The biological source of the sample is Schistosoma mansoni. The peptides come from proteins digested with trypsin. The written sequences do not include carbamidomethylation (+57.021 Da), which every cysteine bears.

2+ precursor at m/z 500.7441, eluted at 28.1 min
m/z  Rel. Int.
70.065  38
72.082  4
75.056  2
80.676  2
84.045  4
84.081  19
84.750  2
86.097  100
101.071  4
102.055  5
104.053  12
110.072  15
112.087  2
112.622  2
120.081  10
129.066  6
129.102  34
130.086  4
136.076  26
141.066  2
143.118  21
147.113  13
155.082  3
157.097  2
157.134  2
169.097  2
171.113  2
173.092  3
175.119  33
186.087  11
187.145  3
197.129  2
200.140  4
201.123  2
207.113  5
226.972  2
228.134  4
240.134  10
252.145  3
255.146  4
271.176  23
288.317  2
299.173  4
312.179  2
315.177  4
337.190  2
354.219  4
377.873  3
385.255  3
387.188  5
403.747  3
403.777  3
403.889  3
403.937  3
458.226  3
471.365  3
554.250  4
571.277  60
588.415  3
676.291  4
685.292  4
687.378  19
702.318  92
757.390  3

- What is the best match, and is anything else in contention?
  - AGGIMAGMHR 99%

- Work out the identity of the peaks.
  175.119 y1, 312.179 y2, 571.277 y5, 702.318 y6, 129.066 b2, 186.087 b3, 299.173 b4, 554.250 y5-NH3, 685.292 y6-NH3, 101.071 a2, 271.176 a4, 143.118 int(GI-CO), 171.113 int(GI), 228.134 int(GGI), 86.097 immonium L/I, 104.053 immonium M, 110.072 immonium H, 112.087 immonium R-NH3

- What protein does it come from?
  Leucine aminopeptidase 1 (D6BNU4), residues 282 to 291 (other genes whose proteins hold it: 2).

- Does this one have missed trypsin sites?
  No.